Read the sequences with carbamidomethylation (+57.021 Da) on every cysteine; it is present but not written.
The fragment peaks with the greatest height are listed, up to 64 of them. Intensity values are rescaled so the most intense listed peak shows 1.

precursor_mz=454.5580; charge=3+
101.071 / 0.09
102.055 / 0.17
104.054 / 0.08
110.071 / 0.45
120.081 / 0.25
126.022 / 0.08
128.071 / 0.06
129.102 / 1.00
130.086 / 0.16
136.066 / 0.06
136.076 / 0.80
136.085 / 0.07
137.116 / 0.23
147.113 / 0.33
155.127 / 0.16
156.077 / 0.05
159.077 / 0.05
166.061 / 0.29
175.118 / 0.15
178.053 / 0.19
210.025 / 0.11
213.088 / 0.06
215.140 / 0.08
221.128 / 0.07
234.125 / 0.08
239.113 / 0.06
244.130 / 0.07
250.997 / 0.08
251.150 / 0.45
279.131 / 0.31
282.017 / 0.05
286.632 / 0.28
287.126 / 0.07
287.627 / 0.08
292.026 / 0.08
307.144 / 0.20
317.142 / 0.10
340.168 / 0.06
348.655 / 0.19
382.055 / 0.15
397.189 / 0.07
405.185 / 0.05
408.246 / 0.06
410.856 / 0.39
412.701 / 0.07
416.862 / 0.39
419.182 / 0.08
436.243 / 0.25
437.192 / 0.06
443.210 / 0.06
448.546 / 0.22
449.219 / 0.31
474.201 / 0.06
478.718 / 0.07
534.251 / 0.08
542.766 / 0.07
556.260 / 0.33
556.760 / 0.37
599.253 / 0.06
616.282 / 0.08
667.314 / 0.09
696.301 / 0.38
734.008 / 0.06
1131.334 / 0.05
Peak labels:
147.113 → y1 +K
307.144 → y2 +C
599.253 → y4 +YE
696.301 → y5 +P
348.655 → y5^2
412.701 → y6^2 +K
556.260 → y9^2 +TGE
416.862 → y10^3 +H
251.150 → b2 +LH
129.102 → y1-H2O
130.086 → y1-NH3
616.282 → y10-NH3^2
448.546 → p-H2O^3
102.055 → immonium E
110.071 → immonium H
136.076 → immonium Y
556.760 → y9^2+i
Best match: LHTGEKPYECK (low, 50%) or IHTGEKPYECK (low, 50%)
These differ only by I and L, which have the same mass.
Measured neutral mass: 1360.652 Da

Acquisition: Sample: Homo sapiens. Conditions of this sample: material: FFPE prostate tissue; extract: whole cell protein extract; method: super-SILAC spike-in, SAX fractionation, Q Exactive. Enzyme used for proteolysis: trypsin. Fragmentation = HCD.